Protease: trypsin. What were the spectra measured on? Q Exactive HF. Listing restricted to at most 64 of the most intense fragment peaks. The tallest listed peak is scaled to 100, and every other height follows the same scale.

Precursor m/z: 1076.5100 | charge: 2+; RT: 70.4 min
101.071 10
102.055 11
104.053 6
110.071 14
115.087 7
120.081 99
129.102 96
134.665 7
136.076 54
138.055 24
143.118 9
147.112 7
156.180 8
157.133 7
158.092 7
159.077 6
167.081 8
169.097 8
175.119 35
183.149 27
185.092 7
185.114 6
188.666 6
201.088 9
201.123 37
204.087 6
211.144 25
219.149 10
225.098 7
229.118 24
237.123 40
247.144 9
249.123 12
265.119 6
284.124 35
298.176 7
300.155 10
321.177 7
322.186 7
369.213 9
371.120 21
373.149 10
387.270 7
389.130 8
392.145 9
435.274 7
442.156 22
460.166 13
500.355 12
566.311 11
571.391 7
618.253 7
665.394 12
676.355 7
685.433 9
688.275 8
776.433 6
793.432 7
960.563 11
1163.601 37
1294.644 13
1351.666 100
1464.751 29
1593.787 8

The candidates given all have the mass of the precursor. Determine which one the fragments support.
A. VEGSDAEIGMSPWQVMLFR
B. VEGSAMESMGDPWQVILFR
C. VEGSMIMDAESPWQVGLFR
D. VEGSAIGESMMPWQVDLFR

A

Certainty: very high
Assigned peaks: 101.071 -> immonium Q, 102.055 -> immonium E, 104.053 -> immonium M, 120.081 -> immonium F, 158.092 -> y(1)-NH3, 175.119 -> y(1), 201.123 -> a(2), 229.118 -> b(2), 300.155 -> int. EIG, 322.186 -> y(2), 389.130 -> int. EGSD, 435.274 -> y(3), 566.311 -> y(4), 688.275 -> b(7), 793.432 -> y(6), 1163.601 -> y(9), 1294.644 -> y(10), 1351.666 -> y(11), 1464.751 -> y(12), 1593.787 -> y(13)